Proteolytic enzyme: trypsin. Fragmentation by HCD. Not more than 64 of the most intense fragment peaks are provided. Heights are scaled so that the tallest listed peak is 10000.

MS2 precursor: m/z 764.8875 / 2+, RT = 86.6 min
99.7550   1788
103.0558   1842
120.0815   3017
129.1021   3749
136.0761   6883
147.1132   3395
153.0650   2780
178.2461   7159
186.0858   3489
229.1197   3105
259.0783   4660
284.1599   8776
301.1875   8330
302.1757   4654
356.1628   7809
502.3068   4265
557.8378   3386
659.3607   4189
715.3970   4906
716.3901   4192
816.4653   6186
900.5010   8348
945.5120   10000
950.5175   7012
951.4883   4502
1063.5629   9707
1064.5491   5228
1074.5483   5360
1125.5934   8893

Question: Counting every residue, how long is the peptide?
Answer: Number of residues: 15.

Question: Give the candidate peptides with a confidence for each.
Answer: {"(-17.03)-QMIVEETGGVAGQVK": "99%"}

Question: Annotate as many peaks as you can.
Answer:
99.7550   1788 [unknown]
103.0558   1842 [unknown]
120.0815   3017 [unknown]
129.1021   3749 [y1-H2O]
136.0761   6883 [unknown]
147.1132   3395 [y1]
153.0650   2780 [unknown]
178.2461   7159 [unknown]
186.0858   3489 [unknown]
229.1197   3105 [unknown]
259.0783   4660 [unknown]
284.1599   8776 [unknown]
301.1875   8330 [unknown]
302.1757   4654 [unknown]
356.1628   7809 [b3]
502.3068   4265 [y5]
557.8378   3386 [unknown]
659.3607   4189 [unknown]
715.3970   4906 [y8]
716.3901   4192 [unknown]
816.4653   6186 [y9]
900.5010   8348 [unknown]
945.5120   10000 [y10]
950.5175   7012 [unknown]
951.4883   4502 [unknown]
1063.5629   9707 [unknown]
1064.5491   5228 [unknown]
1074.5483   5360 [y11]
1125.5934   8893 [unknown]

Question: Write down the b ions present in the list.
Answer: b3.

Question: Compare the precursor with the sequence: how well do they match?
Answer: With a calculated m/z of 764.8874, the error comes to +0.1 ppm.

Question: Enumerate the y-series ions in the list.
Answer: y1, y5, y8, y9, y10 and y11.

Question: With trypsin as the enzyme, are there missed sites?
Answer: Zero.